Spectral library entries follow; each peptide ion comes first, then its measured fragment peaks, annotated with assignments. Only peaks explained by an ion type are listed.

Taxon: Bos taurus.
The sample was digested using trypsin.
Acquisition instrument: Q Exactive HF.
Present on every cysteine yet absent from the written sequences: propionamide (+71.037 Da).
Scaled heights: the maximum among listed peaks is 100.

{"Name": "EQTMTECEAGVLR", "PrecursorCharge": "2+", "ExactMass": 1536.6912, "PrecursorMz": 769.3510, "peaks": [[1280.59, 46, "y11"], [1179.55, 27, "y10"], [1048.52, 100, "y9"], [947.46, 60, "y8"], [818.42, 53, "y7"], [644.37, 20, "y6"], [515.33, 34, "y5"], [444.29, 22, "y4"], [359.16, 23, "b3"], [341.15, 66, "b3-H2O"], [258.11, 29, "b2"], [240.10, 47, "b2-H2O"], [231.10, 15, "int(TE)"], [175.12, 27, "y1"], [129.07, 19, "int(AG)"]]}
Certainty: high, 99%

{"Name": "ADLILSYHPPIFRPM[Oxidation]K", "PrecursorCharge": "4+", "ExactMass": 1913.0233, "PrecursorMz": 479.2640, "peaks": [[1001.56, 100, "y8"], [937.56, 34, "y8-CH4SO"], [904.50, 18, "y7"], [751.40, 54, "y12²⁺"], [719.40, 17, "y12-CH4SO²⁺"], [694.86, 42, "y11²⁺"], [694.37, 12, "y5"], [569.82, 15, "y9²⁺"], [501.29, 72, "y8²⁺"], [452.75, 16, "y7²⁺"], [388.16, 29, "int(SYH)"], [370.15, 16, "int(SYH-H2O)"], [300.15, 20, "b3"], [187.07, 30, "b2"], [159.08, 29, "a2"], [147.11, 8, "y1"], [136.08, 21, "imm Y"]]}
Certainty: high, 99%

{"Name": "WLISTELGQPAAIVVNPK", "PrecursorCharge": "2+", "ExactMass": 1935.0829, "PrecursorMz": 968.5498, "peaks": [[1637.94, 9, "y16 iso1"], [1636.93, 8, "y16"], [1523.85, 24, "y15"], [1436.80, 11, "y14"], [1335.77, 14, "y13"], [1206.72, 29, "y12"], [1093.64, 60, "y11"], [1036.62, 12, "y10"], [1028.54, 5, "b9"], [1019.59, 7, "y10-NH3"], [908.56, 100, "y9"], [843.46, 6, "b7"], [740.47, 6, "y7"], [730.38, 13, "b6"], [712.37, 12, "b6-H2O"], [669.43, 9, "y6"], [583.32, 4, "b5-H2O"], [556.35, 22, "y5"], [551.36, 11, "int(PAAIVV)"], [500.29, 5, "b4"], [482.27, 4, "b4-H2O"], [457.28, 17, "y4"], [452.29, 14, "int(PAAIV)"], [431.21, 11, "int(ISTE)"], [413.25, 15, "b3"], [358.21, 27, "y3"], [353.22, 9, "int(PAAI)"], [341.18, 8, "y3-NH3"], [318.13, 6, "int(STE)"], [300.17, 85, "b2"], [300.12, 4, "int(STE-H2O)"], [299.17, 4, "int(LGQ)"], [272.18, 64, "a2"], [244.17, 25, "y2"], [240.14, 6, "int(PAA)"], [226.15, 4, "y2-H2O"], [201.12, 4, "int(IS)"], [159.09, 12, "imm W"], [147.11, 4, "y1"]]}
Certainty: high, 99%